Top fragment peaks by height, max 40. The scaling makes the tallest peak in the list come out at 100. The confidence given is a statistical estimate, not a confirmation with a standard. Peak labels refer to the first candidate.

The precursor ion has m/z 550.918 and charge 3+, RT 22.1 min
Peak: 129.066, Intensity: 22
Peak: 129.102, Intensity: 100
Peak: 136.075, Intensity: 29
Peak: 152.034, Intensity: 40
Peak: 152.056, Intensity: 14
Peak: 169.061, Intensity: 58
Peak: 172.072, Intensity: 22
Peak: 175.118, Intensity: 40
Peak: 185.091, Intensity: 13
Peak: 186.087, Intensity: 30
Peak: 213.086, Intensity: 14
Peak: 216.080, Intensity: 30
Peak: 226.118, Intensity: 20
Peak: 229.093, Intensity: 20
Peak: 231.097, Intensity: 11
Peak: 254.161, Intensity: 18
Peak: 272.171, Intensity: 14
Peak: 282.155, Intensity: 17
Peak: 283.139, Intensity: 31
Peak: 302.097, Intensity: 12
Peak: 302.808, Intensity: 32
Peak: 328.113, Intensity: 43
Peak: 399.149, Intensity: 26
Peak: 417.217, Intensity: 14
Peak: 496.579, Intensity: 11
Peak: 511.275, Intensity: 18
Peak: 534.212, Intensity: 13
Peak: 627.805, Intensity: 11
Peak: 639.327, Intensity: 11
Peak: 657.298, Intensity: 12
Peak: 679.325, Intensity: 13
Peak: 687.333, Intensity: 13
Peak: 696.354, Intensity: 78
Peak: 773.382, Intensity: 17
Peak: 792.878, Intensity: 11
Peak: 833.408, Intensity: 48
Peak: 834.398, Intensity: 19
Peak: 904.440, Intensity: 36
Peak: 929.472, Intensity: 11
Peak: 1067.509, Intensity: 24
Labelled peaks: y6 at 696.354 | b2-NH3 at 169.061 | y7 at 833.408 | internal PDD at 328.113 | y1 at 175.118 | y8 at 904.440 | b3 at 283.139 | b2 at 186.087 | Y immonium at 136.075 | internal PDDA at 399.149 | y9 at 1067.509 | internal QP at 226.118 | y4 at 511.275 | internal PD at 213.086 | y7(2+) at 417.217 | internal PD-CO at 185.091 | y6-NH3 at 679.325 | internal DDA at 302.097 | y5 at 639.327
Possible identities:
  GQPDDAYAHGQAHQR [0.99]
Chemical formula: C68H99N25O24
Cleavages seen: 9 of 14

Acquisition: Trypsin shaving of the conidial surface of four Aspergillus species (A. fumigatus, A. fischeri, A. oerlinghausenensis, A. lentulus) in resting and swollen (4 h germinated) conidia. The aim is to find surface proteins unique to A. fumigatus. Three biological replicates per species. Recorded for this sample: material: conidial surface peptides (trypsin shaving); medium: potato dextrose agar. enzyme=trypsin. MS/MS acquired on Q Exactive HF.